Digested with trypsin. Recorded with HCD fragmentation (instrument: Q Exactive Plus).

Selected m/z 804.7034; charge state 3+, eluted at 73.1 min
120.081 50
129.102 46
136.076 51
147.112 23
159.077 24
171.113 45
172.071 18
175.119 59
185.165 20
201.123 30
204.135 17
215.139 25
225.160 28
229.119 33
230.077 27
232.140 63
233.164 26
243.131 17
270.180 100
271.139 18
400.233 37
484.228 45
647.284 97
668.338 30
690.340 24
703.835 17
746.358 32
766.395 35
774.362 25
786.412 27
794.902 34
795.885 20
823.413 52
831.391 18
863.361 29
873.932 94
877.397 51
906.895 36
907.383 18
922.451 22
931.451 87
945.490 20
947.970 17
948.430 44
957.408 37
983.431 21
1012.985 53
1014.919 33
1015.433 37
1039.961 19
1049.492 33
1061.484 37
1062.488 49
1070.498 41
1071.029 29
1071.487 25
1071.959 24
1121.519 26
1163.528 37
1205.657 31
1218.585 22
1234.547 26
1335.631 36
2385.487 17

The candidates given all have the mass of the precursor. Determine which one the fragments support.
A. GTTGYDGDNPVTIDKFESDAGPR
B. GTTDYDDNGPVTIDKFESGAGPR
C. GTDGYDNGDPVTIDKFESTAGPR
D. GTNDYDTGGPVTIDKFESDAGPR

D: GTNDYDTGGPVTIDKFESDAGPR. b and y ion matches: 8 for A, 3 for B, 3 for C and 12 for D.

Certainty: confident
Peak identities: y17^2+ 873.932; y18^2+ 931.451; y1 175.119; y19^2+ 1012.985; y16^2+ 823.413; imm. Y 136.076; imm. F 120.081; y20^2+ 1070.498; y20-H2O^2+ 1061.484; y4 400.233; y14^2+ 766.395; y15^2+ 794.902; y12^2+ 668.338; y10 1121.519; b2 159.077; y18-H2O^2+ 922.451